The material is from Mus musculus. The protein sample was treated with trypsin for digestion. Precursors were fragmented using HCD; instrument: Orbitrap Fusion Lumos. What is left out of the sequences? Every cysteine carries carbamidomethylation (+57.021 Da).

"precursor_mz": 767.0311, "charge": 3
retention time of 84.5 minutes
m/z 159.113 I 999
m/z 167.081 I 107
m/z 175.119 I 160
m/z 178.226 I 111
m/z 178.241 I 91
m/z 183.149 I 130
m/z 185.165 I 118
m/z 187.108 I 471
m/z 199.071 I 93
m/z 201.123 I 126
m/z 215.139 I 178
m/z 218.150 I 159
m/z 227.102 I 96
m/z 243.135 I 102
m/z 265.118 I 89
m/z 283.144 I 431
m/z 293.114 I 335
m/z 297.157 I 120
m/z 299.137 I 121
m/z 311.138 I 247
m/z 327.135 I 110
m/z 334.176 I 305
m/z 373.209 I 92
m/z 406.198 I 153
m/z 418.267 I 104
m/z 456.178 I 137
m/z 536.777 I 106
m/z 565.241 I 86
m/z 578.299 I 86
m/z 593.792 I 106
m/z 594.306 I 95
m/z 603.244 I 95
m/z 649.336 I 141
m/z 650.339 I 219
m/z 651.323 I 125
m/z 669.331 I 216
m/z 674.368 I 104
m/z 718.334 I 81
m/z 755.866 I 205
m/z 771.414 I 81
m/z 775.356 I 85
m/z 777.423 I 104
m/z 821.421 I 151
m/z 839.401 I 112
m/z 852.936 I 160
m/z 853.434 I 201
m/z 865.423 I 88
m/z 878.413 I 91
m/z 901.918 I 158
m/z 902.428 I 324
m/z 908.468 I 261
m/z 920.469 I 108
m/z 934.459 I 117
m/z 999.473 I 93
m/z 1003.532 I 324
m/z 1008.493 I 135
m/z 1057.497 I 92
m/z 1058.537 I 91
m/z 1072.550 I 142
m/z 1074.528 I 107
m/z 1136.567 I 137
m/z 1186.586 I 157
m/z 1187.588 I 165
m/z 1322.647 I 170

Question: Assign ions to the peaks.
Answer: 218.15 [y2+ +AK]; 418.27 [y4+ +SL]; 578.30 [y5+ +C]; 649.34 [y6+ +A]; 777.42 [y7+ +K]; 1003.53 [y9+ +PE]; 755.87 [y13++]; 901.92 [y15++ +YE]; 187.11 [b2+ +SV]; 334.18 [b3+ +F]; 902.43 [b7+]; 201.12 [y2-NH3+]; 1072.55 [y10-H3PO4+]; 536.78 [y10-H3PO4++]; 1186.59 [y11-H3PO4+]; 593.79 [y11-H3PO4++]; 650.34 [y12-H3PO4++]; 771.41 [y14-H3PO4++]; 852.94 [y15-H3PO4++]; 934.46 [y16-H3PO4++]; 159.11 [a2+]; 215.14 [int EI-CO]; 227.10 [int PE]; 243.14 [int EI]; 265.12 [int YE-CO]; 283.14 [int FY-CO]; 293.11 [int YE]; 299.14 [int YY-CO]; 311.14 [int FY]; 327.14 [int YY]; 406.20 [int YEI]; 456.18 [int YYE]; 603.24 [int FYYE]; 853.43 [y15-H3PO4++ iso1]; 1187.59 [y11-H3PO4+ iso1]

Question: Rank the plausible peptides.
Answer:
#1 SVFYYEILNS(+79.97)PEKACSLAK (almost certain, 99%)

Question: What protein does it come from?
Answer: 14-3-3 protein beta/alpha (Ywhab, Q9CQV8), residues 177 to 195 (other genes whose proteins hold it: 1).